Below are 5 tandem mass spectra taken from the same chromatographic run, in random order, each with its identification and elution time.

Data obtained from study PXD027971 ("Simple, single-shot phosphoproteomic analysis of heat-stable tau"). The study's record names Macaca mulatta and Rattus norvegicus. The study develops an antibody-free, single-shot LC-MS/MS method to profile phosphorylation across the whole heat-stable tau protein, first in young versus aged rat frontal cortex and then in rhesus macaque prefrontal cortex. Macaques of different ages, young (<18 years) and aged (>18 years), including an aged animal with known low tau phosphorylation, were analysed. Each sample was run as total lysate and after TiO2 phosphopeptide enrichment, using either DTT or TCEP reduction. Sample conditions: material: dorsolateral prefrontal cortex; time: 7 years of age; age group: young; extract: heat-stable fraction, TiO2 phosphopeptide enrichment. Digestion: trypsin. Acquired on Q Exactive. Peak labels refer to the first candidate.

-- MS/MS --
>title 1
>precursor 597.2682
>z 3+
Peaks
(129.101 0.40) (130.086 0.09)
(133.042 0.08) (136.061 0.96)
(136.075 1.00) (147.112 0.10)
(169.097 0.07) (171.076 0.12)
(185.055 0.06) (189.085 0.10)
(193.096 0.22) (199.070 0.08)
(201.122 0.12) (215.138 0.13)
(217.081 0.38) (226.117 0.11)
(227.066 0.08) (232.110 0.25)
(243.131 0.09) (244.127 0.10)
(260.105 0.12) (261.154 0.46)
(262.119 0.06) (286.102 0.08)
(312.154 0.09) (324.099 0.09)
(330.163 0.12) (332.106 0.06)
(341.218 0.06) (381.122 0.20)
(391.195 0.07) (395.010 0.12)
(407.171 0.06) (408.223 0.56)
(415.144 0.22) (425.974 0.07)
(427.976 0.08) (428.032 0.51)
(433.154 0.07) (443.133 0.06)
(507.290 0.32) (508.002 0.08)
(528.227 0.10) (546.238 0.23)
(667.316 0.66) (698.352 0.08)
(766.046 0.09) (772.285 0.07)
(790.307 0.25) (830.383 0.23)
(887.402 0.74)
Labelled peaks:
- 136.075: imm(Y)
- 887.402: y7
- 667.316: y5
- 408.223: y3
- 261.154: y2
- 129.101: y1-H2O
- 217.081: b2
- 507.290: y4
- 232.110: internal-C(cam)V-CO
- 790.307: b7
- 546.238: b5
- 830.383: y6
- 415.144: b4-H2O
- 381.122: internal-GYC(cam)
- 215.138: internal-Q(deam)L-CO
- 330.163: internal-SQ(deam)L
- 260.105: internal-C(cam)V
- 147.112: y1
- 189.085: a2
- 528.227: b5-H2O
- 244.127: y2-NH3
- 324.099: internal-YC(cam)
- 243.131: internal-Q(deam)L
- 312.154: internal-SQ(deam)L-H2O
- 130.086: y1-NH3
- 199.070: b2-H2O
- 133.042: imm(C(cam))
- 286.102: b3-H2O
- 391.195: y3-NH3
- 433.154: b4
- 407.171: internal-C(cam)VF
- 262.119: internal-FN
- 332.106: internal-DSQ(deam)
First choice: TDSQ(deam)LEDLGYC(cam)VFNK
Estimated confidence: 0.98
Not ruled out: n/a
Retention time: 131.9 min

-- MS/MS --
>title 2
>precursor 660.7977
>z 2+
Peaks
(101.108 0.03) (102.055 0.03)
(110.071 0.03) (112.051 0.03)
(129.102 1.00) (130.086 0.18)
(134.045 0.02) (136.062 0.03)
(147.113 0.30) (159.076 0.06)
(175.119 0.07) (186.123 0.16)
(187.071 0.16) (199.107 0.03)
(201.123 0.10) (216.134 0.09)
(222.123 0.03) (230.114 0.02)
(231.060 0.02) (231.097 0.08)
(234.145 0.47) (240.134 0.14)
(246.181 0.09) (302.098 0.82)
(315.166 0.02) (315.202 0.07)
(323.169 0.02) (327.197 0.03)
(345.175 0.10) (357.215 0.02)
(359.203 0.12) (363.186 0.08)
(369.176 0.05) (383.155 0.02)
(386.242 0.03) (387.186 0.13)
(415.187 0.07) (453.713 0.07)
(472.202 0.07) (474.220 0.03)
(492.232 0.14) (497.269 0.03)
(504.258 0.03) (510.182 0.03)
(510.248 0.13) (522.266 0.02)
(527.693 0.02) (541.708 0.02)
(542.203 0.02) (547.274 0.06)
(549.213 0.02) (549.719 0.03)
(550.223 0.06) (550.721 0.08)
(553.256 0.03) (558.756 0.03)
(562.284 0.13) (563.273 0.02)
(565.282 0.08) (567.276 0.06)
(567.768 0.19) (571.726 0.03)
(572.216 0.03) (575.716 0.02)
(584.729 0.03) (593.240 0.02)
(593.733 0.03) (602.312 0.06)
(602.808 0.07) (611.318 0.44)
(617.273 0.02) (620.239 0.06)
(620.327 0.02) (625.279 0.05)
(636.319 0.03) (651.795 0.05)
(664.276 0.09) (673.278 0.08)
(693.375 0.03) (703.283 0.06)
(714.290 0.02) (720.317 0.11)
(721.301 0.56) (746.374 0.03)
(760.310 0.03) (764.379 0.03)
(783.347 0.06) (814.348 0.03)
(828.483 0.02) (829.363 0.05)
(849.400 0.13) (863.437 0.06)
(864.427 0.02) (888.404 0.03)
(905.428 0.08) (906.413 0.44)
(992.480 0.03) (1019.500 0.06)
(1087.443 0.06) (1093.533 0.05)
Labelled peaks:
- 129.102: y1-H2O
- 302.098: b3
- 721.301: y7
- 234.145: y2
- 906.413: y9
- 147.113: y1
- 567.768: y11++
- 130.086: y1-NH3
- 186.123: internal-GK
- 187.071: b2
- 492.232: y4
- 510.248: y10++
- 387.186: a4
- 849.400: y8
- 345.175: y3-H2O
- 664.276: y6
- 216.134: y2-H2O
- 363.186: y3
- 453.713: y9++
- 415.187: b4
- 472.202: b5
- 1087.443: b11
- 1019.500: y10
- 703.283: y7-H2O
- 159.076: a2
- 625.279: y12++
- 651.795: precursor-H2O++
- 829.363: b9
- 101.108: imm(K)
- 102.055: imm(E)
- 888.404: y9-H2O
- 474.220: y4-H2O
- 558.756: y11-H2O++
- 231.060: internal-DD
First choice: ADDLGKGGN(deam)EESK
Estimated confidence: 0.99
Not ruled out: n/a
Retention time: 23.1 min

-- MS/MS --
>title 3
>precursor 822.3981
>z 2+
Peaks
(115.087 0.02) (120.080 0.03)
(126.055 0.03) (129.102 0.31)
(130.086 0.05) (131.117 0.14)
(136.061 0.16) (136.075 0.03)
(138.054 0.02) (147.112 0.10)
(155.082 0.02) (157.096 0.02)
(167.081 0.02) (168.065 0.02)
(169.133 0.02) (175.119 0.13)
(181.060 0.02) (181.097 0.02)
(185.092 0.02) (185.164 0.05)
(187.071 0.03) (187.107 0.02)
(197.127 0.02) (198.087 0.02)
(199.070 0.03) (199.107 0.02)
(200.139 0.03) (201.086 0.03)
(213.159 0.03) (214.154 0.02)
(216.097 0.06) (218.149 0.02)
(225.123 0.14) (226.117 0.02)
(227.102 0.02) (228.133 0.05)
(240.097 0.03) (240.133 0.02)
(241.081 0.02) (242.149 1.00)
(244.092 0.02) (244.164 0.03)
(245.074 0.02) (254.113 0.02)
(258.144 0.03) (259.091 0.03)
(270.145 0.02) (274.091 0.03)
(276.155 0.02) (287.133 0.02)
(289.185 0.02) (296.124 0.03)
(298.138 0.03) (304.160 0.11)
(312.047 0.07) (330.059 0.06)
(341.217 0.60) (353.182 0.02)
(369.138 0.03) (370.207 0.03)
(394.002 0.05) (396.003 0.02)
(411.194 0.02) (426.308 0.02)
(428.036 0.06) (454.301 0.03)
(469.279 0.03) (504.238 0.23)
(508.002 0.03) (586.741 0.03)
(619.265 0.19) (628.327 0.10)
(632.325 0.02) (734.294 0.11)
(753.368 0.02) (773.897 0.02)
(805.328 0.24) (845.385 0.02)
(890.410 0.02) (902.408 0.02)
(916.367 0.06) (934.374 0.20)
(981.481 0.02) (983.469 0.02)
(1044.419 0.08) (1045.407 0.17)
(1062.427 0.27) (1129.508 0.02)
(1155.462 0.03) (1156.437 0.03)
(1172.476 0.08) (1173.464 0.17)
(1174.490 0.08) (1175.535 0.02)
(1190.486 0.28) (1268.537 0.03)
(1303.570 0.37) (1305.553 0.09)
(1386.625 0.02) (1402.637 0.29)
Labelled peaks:
- 242.149: b2
- 341.217: b3
- 1303.570: y11
- 1402.637: y12
- 1190.486: y10
- 1062.427: y9
- 805.328: y7
- 504.238: y4
- 934.374: y8
- 619.265: y5
- 1173.464: y10-NH3
- 1045.407: y9-NH3
- 225.123: b2-NH3
- 175.119: y1
- 304.160: y2
- 734.294: y6
- 1044.419: y9-H2O
- 1172.476: y10-H2O
- 916.367: y8-H2O
- 228.133: internal-QV
- 185.164: internal-VL-CO
- 454.301: b4
- 187.071: internal-AD
- 200.139: internal-QV-CO
- 213.159: internal-VL
- 586.741: y10-H2O++
- 201.086: internal-Q(deam)A
- 370.207: internal-LQQ
- 259.091: internal-EE
- 426.308: a4
- 241.081: internal-EE-H2O
- 214.154: a2
- 287.133: y2-NH3
First choice: IQVLQQQ(deam)ADDAEER
Estimated confidence: 0.99
Not ruled out: n/a
Retention time: 71.4 min

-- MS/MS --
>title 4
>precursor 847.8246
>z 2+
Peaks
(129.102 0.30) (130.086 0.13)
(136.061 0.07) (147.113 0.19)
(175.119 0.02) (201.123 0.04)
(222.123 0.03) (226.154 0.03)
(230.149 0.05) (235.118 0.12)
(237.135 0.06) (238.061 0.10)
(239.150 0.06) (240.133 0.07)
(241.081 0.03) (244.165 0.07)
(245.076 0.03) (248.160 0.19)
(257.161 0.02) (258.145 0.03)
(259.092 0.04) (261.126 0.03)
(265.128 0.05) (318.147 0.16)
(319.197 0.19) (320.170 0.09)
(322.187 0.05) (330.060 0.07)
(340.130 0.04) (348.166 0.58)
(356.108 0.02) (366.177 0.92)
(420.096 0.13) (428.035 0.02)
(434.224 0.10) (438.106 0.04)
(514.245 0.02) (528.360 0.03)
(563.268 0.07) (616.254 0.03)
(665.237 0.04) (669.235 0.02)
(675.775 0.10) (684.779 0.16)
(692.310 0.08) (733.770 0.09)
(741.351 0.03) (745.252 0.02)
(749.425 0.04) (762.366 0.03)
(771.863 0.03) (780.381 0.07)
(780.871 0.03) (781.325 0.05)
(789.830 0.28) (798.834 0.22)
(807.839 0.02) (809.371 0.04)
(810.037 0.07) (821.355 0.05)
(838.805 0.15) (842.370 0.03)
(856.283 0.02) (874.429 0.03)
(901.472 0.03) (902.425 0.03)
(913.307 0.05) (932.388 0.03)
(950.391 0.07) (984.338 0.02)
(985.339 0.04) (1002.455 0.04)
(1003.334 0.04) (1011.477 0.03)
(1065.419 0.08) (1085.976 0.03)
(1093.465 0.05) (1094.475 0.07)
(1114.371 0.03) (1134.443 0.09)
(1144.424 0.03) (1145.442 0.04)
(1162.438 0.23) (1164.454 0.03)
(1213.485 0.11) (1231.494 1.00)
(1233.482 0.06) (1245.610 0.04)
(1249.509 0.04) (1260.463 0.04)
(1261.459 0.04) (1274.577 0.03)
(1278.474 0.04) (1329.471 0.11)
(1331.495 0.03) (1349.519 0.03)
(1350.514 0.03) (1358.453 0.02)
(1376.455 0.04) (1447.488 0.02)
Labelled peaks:
- 1231.494: y11-H3PO4
- 366.177: b3
- 348.166: b3-H2O
- 129.102: y1-H2O
- 798.834: precursor-H3PO4++
- 319.197: y3
- 147.113: y1
- 248.160: y2
- 684.779: y12-H3PO4++
- 130.086: y1-NH3
- 235.118: internal-HP
- 1329.471: y11
- 434.224: y4
- 733.770: y12++
- 1134.443: y10-H3PO4
- 692.310: y6
- 1065.419: y9
- 563.268: y5
- 950.391: y8
- 237.135: internal-VH
- 230.149: y2-H2O
- 821.355: y7
- 201.123: a2
- 665.237: y11++
- 985.339: b8-H2O
- 1278.474: b11-H3PO4
- 1376.455: b11
- 1003.334: b8
- 259.092: internal-EE
- 932.388: y8-H2O
- 245.076: internal-DE
- 1350.514: b12-H3PO4 isotope
- 1114.371: b9-H2O
- 241.081: internal-EE-H2O
- 1349.519: b12-H3PO4
- 616.254: y11-H3PO4++
- 856.283: b7-H2O
- 745.252: b6
- 1447.488: b12
- 1358.453: b11-H2O
First choice: EVHPS(ph)DEEEEDATK
Estimated confidence: 0.99
Not ruled out: n/a
Retention time: 31.8 min

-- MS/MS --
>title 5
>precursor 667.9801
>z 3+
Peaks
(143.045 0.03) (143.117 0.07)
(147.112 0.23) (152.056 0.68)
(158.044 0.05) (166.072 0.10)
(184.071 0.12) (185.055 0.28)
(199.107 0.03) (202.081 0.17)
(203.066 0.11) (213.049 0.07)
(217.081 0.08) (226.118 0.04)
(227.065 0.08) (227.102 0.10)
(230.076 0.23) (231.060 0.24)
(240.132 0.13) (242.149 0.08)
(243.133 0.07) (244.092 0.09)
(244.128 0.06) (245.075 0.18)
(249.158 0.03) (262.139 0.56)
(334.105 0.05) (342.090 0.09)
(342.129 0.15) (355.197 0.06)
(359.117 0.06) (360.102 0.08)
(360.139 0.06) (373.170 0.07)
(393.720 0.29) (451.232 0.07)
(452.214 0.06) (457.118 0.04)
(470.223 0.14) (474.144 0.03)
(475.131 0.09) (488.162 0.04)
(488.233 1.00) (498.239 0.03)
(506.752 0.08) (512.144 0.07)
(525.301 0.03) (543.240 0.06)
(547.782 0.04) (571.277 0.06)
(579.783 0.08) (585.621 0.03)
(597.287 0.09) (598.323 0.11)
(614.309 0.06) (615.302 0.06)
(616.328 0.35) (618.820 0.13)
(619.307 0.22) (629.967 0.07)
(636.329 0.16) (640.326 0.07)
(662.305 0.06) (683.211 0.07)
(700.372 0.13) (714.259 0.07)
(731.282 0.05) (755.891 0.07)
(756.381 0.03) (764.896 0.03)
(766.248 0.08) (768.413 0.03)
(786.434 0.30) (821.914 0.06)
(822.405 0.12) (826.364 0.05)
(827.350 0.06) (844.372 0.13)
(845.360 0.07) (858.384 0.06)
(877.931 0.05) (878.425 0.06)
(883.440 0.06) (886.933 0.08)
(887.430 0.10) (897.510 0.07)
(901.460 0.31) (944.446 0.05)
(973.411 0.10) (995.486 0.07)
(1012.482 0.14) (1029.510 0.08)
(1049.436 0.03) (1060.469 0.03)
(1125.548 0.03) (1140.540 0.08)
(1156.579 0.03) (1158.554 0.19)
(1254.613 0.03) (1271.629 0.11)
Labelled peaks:
- 488.233: y4
- 262.139: y2
- 616.328: y5
- 901.460: y8
- 786.434: y7
- 393.720: y7++
- 147.112: y1
- 230.076: b2
- 1158.554: y10
- 245.075: internal-DE
- 202.081: a2
- 636.329: y11++
- 342.129: internal-PED
- 470.223: y4-H2O
- 1012.482: y9-NH3
- 844.372: b7
- 700.372: y12++
- 822.405: y14++
- 598.323: y5-H2O
- 1271.629: y11
- 227.102: internal-PE
- 887.430: y15++ isotope
- 973.411: b8
- 342.090: b3-NH3
- 244.092: internal-QD
- 360.102: internal-DED
- 579.783: y10++
- 1029.510: y9
- 506.752: y9-NH3++
- 217.081: internal-DE-CO
- 1140.540: y10-H2O
- 227.065: internal-DE-H2O
- 886.933: y15++
- 451.232: y8++
- 373.170: y3-H2O
- 213.049: b2-NH3
- 629.967: y16+++
- 243.133: internal-IE
- 714.259: b6-NH3
- 755.891: y13-H2O++
- 878.425: y15-NH3++
- 571.277: y10-NH3++
- 827.350: b7-NH3
- 662.305: precursor-NH3+++
- 359.117: b3
- 244.128: y2-H2O
- 883.440: y8-H2O
- 355.197: internal-KPE
- 826.364: b7-H2O
- 877.931: y15-H2O++
- 731.282: b6
- 944.446: y16++
- 457.118: b4-NH3
- 764.896: y13++
- 474.144: b4
- 756.381: y13-NH3++
- 199.107: internal-PE-CO
- 768.413: y7-H2O
- 1254.613: y11-NH3
First choice: NDEDQ(deam)KIEQDGIKPEDK
Estimated confidence: 0.95
Not ruled out: n/a
Retention time: 43.8 min